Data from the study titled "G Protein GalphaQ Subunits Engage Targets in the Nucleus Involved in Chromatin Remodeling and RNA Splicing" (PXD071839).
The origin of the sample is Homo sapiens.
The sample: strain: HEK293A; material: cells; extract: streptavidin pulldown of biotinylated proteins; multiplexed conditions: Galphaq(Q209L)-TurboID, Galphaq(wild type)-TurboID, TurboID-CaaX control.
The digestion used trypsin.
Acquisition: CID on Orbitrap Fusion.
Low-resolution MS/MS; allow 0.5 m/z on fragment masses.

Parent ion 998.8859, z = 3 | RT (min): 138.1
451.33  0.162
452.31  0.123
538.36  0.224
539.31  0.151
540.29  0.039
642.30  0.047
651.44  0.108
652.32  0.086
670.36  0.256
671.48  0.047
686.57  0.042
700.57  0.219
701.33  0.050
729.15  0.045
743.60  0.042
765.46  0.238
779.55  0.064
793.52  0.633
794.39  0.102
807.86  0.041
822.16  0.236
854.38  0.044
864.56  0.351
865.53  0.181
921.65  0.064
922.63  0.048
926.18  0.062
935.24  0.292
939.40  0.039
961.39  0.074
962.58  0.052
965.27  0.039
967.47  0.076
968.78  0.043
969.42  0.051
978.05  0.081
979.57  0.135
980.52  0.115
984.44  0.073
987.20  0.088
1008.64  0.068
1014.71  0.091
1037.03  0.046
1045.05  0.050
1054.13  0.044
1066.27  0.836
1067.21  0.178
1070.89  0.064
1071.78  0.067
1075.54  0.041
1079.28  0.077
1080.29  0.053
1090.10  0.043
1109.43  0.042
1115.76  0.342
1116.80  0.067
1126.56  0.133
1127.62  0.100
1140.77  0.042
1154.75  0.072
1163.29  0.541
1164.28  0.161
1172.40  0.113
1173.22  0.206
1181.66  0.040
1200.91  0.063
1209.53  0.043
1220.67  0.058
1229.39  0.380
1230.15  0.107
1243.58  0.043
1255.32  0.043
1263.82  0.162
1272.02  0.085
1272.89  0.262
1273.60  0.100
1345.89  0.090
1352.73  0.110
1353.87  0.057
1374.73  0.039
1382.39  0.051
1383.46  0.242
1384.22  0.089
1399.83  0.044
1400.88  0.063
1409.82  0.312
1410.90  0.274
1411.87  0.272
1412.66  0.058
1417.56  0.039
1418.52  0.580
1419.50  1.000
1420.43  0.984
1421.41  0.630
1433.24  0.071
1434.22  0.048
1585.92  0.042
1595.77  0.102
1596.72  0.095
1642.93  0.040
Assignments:
y(1): 451.33
y(2): 538.36
y(3): 651.44
y(4): 765.46
y(5): 864.56
y(6): 979.57
y(7): 1126.56
y(9): 1352.73
y(10): 1409.82
y(12): 1595.77
y(13)(2+): 1014.71
y(16)(2+): 1163.29
b(3): 670.36
b(5): 854.38
b(6): 967.47
b(7): 1399.83
b(7)(2+): 700.57
b(9): 1585.92
b(9)(2+): 793.52
b(10): 1642.93
b(10)(2+): 822.16
b(12)(2+): 935.24
b(13)(2+): 1008.64
b(14)(2+): 1066.27
b(15)(2+): 1115.76
b(17)(2+): 1229.39
b(18)(2+): 1272.89
a(3): 642.30
b(18)-H2O(2+) or y(18)-NH3(2+): 1263.82
b(3) isotope: 671.48
y(5) isotope: 865.53
y(7) isotope: 1127.62
y(9) isotope: 1353.87
y(10) isotope: 1410.90
y(12) isotope: 1596.72
Rank 1: [+304.2071]-FSMPSLK[+304.2071]GEGPEFDVNLSK[+304.2071] (very strong)
PTMs: a TMTpro tag on the N-terminus, a TMTpro tag on K7 and a TMTpro tag on K19
Elemental formula: C117[13C]21H219N25[15N]6O39S
Share of listed intensity explained: 48%
Bonds covered: 13 of 18
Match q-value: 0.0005
Taxon: Homo sapiens
Order not shown by the fragments: F1-M3, P4-S5, G8-E9, P11-E12